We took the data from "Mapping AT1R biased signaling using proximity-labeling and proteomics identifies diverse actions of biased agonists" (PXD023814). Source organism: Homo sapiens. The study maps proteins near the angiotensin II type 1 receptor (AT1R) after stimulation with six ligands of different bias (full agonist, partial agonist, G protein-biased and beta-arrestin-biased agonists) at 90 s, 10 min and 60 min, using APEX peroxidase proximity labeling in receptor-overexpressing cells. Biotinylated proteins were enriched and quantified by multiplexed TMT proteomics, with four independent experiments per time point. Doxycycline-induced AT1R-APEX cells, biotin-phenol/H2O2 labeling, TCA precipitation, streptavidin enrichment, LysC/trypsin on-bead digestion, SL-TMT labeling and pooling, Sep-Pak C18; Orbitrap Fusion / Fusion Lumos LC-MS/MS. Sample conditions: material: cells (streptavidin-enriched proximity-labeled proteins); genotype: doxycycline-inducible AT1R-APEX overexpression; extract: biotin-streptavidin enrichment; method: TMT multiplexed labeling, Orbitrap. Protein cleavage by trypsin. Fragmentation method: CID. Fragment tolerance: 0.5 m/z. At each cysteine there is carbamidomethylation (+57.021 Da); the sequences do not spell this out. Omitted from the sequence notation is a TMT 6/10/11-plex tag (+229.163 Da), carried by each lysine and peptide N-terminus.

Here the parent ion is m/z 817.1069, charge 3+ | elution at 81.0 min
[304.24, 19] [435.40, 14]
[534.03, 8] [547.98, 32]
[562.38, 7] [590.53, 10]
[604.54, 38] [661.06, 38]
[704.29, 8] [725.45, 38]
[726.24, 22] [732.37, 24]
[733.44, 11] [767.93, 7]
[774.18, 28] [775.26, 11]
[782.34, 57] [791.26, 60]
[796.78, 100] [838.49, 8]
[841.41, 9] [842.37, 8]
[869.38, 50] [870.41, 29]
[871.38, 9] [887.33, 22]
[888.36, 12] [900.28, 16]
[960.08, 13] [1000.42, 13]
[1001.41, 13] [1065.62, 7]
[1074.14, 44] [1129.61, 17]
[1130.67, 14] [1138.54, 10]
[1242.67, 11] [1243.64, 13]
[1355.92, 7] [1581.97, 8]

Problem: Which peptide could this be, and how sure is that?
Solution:
1. SINGMHPQLLELLNQLDER (prob. 0.99)

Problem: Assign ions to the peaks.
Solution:
  304.24 y2
  774.18 y6
  887.33 y7
  1000.42 y8
  1129.61 y9
  1242.67 y10
  1355.92 y11
  791.26 y13++
  732.37 b5
  869.38 b6
  435.40 b6++
  547.98 b8++
  604.54 b9++
  661.06 b10++
  725.45 b11++
  782.34 b12++
  838.49 b13++
  1138.54 b18++
  704.29 a5
  841.41 a6
  733.44 b5 13C
  775.26 y6 13C
  870.41 b6 13C
  888.36 y7 13C
  1130.67 y9 13C

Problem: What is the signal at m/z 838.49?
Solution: The peak at m/z 838.49 comes from b13++, that is, the first 13 residues (SINGMHPQLLELL), charge 2+.

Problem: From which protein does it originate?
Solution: Hepatocyte growth factor-regulated tyrosine kinase substrate (HGS, O14964), residues 445 to 463.

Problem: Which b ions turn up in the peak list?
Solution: b5, b6, b8, b9, b10, b11, b12, b13 and b18.

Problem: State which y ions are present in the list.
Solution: y2, y6, y7, y8, y9, y10, y11 and y13.